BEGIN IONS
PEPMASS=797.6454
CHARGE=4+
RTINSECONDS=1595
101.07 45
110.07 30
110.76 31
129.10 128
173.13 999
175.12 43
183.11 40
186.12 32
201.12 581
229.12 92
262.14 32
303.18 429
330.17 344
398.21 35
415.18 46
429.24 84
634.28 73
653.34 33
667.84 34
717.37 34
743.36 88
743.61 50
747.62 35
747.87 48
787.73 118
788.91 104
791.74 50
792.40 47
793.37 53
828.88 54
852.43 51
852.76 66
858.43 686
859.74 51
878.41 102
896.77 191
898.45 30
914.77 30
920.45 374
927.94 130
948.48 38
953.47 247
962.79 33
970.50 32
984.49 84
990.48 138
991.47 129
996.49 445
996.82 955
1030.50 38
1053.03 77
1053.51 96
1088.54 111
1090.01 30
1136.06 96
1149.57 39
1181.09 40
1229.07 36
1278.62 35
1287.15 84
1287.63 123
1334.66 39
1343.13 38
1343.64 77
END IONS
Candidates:
1. TVEVADPDGKAHLVVAWRHDLEDESDQR | 99%
Molecular formula: C136H211N41O48 | Calculated mass: 3186.5330 Da | Mass error: +6.1 ppm | Matched intensity: 78% | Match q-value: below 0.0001 | Organism: Nitratidesulfovibrio vulgaris | Observed mass: 3186.552 Da
Fragment matches: 101.07: Q immonium, 110.07: H immonium, 173.13: a2, 175.12: y1, 183.11: b2-H2O, 186.12: internal-GK, 201.12: b2, 229.12: internal-VE, 303.18: y2, 330.17: b3, 398.21: internal-PDGK, 415.18: y10^3, 429.24: b4, 634.28: y5, 747.62: y26^4, 747.87: y26^4 isotope, 787.73: y20^3, 828.88: y13^2, 858.43: y22^3, 878.41: y14^2, 896.77: y23^3, 920.45: y24^3, 927.94: y15^2, 953.47: y25^3, 984.49: y16^2, 996.49: y26^3, 996.82: y26^3 isotope, 1053.03: y17^2, 1088.54: y18^2, 1181.09: y20^2, 1278.62: y22-NH3^2, 1287.15: y22^2

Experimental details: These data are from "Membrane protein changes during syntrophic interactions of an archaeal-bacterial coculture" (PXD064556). The study covers Nitratidesulfovibrio vulgaris str. Hildenborough and Methanococcus maripaludis S2. Sample details: material: whole cells; medium: CCMA medium, anaerobic, 37 °C; time: stationary phase. Digestion enzyme: trypsin. Fragmentation: HCD; instrument: Orbitrap Exploris 480.